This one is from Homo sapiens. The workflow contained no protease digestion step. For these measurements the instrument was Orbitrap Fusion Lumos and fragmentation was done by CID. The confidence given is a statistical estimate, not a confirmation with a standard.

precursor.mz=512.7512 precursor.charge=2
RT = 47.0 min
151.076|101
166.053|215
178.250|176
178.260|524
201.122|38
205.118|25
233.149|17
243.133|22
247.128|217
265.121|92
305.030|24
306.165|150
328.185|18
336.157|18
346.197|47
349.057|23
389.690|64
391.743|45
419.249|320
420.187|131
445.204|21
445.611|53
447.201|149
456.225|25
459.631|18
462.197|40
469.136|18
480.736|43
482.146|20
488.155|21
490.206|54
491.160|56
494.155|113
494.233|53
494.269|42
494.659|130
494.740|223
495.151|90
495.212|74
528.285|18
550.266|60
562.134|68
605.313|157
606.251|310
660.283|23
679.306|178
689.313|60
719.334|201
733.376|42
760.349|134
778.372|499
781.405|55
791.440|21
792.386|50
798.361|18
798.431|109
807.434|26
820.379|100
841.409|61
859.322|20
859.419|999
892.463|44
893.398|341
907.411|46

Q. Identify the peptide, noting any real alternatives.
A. AGYQGEITSV
Confidence: secure, 99%

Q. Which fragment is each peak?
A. 205.118 [y2], 306.165 [y3], 419.249 [y4], 420.187 [b4], 605.313 [y6], 606.251 [b6], 719.334 [b7], 733.376 [y7], 792.386 [a8], 820.379 [b8], 907.411 [b9]

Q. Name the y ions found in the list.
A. y2, y3, y4, y6 and y7.

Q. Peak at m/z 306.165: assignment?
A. m/z 306.165 is due to y3, that is, the last 3 residues (TSV), charge 1+.